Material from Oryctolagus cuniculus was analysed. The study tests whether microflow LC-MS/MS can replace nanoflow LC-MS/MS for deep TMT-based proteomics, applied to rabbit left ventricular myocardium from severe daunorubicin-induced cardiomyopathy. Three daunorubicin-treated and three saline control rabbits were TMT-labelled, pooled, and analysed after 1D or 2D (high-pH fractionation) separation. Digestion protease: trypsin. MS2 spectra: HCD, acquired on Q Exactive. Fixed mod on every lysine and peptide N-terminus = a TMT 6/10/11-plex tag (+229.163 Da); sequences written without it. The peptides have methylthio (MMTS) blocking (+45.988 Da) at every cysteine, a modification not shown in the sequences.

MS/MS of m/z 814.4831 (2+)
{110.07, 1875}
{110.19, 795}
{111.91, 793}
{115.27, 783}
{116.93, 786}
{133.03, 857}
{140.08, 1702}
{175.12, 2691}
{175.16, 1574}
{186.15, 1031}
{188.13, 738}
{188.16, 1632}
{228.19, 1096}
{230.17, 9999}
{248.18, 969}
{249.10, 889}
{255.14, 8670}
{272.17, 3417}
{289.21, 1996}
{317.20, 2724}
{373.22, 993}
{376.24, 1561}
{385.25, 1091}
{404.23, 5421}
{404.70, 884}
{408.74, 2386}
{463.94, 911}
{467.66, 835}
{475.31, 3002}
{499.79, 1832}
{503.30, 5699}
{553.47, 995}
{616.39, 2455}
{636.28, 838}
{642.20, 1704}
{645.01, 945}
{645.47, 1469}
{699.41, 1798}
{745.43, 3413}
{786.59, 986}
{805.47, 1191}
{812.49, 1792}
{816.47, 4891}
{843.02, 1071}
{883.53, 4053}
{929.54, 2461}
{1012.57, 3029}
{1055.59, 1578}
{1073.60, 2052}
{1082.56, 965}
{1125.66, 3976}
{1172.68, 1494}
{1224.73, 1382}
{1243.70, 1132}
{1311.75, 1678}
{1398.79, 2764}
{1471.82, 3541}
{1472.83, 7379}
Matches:
#1 SSVLEALSGVALPR [secure]
Monoisotopic mass: 1626.9508 Da; Mass error: +0.5 ppm; Matched intensity: 65%; Cleavages seen: 12 of 13; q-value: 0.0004
Assignments: 175.12 = y1, 230.17 = cleaved tag, 255.14 = y2-NH3, 272.17 = y2, 289.21 = a1, 317.20 = b1, 376.24 = a2, 385.25 = y3, 404.23 = b2, 475.31 = a3, 503.30 = b3, 616.39 = b4, 699.41 = y7, 745.43 = b5, 805.47 = precursor-H2O 2+, 812.49 = y8, 816.47 = b6, 883.53 = y9, 929.54 = b7, 1012.57 = y10, 1055.59 = b9-H2O, 1073.60 = b9, 1125.66 = y11, 1172.68 = b10, 1224.73 = y12, 1243.70 = b11, 1311.75 = y13